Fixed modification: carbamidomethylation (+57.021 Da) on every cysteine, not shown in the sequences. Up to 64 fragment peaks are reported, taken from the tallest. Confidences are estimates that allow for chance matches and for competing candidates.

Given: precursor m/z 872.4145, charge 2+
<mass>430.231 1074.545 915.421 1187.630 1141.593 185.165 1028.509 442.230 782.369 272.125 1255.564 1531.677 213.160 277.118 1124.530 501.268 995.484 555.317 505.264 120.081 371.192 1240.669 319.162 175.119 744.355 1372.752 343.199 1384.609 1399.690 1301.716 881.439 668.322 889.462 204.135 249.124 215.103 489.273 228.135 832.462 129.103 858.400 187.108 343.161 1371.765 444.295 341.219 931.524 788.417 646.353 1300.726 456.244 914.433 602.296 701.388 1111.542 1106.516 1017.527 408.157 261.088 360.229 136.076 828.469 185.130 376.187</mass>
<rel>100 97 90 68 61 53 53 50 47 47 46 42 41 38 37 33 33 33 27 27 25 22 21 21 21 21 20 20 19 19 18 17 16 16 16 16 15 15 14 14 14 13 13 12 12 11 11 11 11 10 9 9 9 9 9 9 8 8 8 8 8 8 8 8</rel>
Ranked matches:
  IVFEMENVNYSVDGK	very strong, 99%
Theoretical neutral mass: 1742.8185 Da
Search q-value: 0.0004
Precursor neutral mass: 1742.814 Da
Residues the ladder does not order: I1-V2, S11-V12, G14-K15
Ions assigned: 204.135 (y2) | 319.162 (y3) | 505.264 (y5) | 668.322 (y6) | 782.369 (y7) | 881.439 (y8) | 995.484 (y9) | 1124.530 (y10) | 1255.564 (y11) | 1384.609 (y12) | 1531.677 (y13) | 213.160 (b2) | 360.229 (b3) | 489.273 (b4) | 129.103 (y1-H2O) | 187.108 (y2-NH3) | 1106.516 (y10-H2O) | 602.296 (b5-H2O) | 185.165 (a2) | 272.125 (internal-VDG) | 343.161 (internal-ENV) | 376.187 (internal-VFE) | 408.157 (internal-FEM) | 120.081 (immonium F) | 136.076 (immonium Y)

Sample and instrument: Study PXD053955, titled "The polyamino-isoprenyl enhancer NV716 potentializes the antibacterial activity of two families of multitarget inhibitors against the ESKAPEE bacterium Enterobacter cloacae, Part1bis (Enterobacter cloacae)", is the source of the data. Sampled organism(s): Enterobacter cloacae. Sample conditions: strain: ATCC 23355; material: cell lysate; extract: streptavidin enrichment of click-labelled proteins. Proteins were subjected to digestion with trypsin. The mass spectrometer was Q Exactive Plus. Peaks come from MaxQuant's processed lists, in which most multiply charged fragments are given as 1+.